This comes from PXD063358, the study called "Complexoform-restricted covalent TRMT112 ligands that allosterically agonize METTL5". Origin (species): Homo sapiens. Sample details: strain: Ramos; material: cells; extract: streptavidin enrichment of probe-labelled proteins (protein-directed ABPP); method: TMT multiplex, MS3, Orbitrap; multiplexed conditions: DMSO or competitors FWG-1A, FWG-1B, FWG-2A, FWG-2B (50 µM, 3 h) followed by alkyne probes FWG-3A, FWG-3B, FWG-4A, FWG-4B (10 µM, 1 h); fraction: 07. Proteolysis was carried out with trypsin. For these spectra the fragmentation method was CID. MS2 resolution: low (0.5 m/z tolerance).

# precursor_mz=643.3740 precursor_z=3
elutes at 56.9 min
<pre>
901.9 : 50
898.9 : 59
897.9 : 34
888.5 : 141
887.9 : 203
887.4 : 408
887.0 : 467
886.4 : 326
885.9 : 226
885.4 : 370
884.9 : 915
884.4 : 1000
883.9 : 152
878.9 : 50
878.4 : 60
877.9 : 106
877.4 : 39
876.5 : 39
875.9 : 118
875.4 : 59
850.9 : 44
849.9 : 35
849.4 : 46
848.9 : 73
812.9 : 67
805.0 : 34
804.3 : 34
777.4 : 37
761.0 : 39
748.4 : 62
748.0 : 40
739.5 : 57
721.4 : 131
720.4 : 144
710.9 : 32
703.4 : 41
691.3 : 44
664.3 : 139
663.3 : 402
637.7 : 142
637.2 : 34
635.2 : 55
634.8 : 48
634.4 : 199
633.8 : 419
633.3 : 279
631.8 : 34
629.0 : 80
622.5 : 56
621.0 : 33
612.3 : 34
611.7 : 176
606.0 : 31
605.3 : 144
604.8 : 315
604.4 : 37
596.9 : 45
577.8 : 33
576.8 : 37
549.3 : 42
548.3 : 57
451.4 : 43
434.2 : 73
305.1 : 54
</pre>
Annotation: 434.2 = b1, 548.3 = b2, 604.8 = b5^2, 633.8 = y8^2, 637.7 = p-H2O^3, 663.3 = b3, 664.3 = b3+i, 720.4 = y6, 748.0 = y10^2, 877.9 = b10^2
Top hit: [TMTpro]-ENDIK[TMTpro]PLTSFR (99%)
Modified residues: a TMTpro tag on the N-terminus and a TMTpro tag on K5; Chemical formula: C74[13C]14H144N18[15N]4O25; Calculated monoisotopic mass: 1927.1024 Da; Mass error: -1.2 ppm; Share of listed intensity explained: 21%; Cleavages seen: 5 of 10; Protein match: Delta(14)-sterol reductase LBR (LBR, Q14739); Position in protein: 51-61; Species: Homo sapiens; Order taken from the database: I4-K5, P6-F10